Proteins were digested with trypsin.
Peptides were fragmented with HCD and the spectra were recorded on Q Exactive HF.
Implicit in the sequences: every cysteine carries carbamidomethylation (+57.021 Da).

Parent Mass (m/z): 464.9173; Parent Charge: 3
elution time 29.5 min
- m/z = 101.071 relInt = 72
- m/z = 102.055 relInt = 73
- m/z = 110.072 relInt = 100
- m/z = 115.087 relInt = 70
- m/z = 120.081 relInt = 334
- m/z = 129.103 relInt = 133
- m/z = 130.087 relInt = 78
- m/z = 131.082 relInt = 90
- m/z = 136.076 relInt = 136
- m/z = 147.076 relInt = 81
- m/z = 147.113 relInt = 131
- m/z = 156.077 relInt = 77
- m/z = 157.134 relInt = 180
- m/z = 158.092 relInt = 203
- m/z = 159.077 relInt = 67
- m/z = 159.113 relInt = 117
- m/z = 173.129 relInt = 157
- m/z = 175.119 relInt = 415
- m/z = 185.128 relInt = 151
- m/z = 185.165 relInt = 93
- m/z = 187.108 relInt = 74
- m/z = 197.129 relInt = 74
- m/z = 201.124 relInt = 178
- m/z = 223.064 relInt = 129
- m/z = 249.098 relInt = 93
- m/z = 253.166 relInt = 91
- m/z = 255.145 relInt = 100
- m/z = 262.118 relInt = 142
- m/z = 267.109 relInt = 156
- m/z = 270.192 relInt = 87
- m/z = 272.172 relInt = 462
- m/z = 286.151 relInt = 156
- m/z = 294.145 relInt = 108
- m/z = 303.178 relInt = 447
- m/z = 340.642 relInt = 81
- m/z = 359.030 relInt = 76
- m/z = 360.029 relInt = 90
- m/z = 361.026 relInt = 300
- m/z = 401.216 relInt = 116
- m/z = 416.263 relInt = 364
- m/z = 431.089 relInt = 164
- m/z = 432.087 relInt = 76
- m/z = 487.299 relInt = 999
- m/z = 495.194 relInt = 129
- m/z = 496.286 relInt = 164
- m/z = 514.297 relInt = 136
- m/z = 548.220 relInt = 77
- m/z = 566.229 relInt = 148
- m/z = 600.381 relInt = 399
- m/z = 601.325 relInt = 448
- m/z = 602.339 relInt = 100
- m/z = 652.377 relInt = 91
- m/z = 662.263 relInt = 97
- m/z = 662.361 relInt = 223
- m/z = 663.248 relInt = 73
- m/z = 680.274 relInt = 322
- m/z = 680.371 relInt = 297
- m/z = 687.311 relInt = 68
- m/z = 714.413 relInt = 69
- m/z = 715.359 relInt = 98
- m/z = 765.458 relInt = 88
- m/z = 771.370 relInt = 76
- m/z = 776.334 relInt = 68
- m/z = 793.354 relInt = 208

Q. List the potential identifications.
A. EHNNANILALGAR
How sure: 99%
Alternatives: nothing close

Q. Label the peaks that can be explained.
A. {"a1": 102.055, "H immonium": 110.072, "internal LA-CO": 157.134, "y1-NH3": 158.092, "y1": 175.119, "internal LA": 185.128, "b2-H2O": 249.098, "b2": 267.109, "y3-NH3": 286.151, "y3": 303.178, "b6^2": 340.642, "y4": 416.263, "y5": 487.299, "b4": 495.194, "b5-H2O": 548.220, "b5": 566.229, "y6": 600.381, "b6-H2O": 662.263, "b6-NH3": 663.248, "b6": 680.274, "b7-NH3": 776.334, "b7": 793.354}

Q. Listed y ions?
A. y1, y3, y4, y5 and y6.

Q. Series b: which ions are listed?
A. b2, b4, b5, b6 and b7.

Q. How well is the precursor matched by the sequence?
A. Error +2.2 ppm vs. calculated m/z 464.9163.